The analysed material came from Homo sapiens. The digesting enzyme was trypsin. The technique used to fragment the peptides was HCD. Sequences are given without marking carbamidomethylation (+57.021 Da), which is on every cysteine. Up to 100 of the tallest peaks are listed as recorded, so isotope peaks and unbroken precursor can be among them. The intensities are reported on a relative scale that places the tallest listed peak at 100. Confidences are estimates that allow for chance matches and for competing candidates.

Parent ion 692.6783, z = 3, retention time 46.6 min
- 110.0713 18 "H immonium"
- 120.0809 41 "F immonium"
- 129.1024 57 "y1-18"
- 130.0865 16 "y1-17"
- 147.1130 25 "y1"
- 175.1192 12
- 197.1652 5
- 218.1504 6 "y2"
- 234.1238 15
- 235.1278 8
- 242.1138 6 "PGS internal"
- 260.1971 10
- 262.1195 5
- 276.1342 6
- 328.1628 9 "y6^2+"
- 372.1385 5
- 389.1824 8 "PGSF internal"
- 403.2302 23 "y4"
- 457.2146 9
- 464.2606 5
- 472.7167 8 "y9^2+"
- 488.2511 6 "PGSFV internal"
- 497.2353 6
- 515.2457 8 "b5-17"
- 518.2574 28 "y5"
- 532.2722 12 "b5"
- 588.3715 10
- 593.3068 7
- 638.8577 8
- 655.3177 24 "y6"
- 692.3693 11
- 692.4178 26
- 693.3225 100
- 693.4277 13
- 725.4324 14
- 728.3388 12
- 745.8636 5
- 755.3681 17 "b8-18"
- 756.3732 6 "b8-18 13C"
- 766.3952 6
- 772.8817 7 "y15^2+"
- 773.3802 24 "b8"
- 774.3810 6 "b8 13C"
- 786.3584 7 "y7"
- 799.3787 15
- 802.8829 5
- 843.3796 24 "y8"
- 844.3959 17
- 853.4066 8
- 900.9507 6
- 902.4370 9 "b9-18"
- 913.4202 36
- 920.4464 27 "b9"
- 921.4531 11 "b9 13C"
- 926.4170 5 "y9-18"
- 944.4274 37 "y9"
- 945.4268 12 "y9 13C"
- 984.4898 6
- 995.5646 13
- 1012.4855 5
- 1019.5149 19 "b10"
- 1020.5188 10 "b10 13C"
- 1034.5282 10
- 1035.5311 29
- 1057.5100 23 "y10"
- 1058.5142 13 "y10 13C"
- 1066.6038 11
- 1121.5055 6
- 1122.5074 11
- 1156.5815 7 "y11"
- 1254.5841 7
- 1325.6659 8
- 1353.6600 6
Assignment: KSTTNPGSFVLTGMHN[Deamidated]GQAK
Conf.: 99%
Molecular formula: C88H142N26O30S
Monoisotopic mass: 2075.0106 Da
Precursor error: +1.2 ppm
Share of listed intensity explained: 53%
Protein: SHC-transforming protein 3 (SHC3, Q92529)
Protein positions: 523-542
Organism: Homo sapiens
Observed mass: 2075.013 Da
Likely also present: IMRPDDANVAGNVHGGTILK (3+, m/z 693.37): y2 260.1971, y6 588.3715, y7 725.4324, b6 728.3388, b7 799.3787, b8 913.4202, y10 995.5646, b9 1012.4855, y11 1066.6038, b12 1254.5841, b13 1353.6600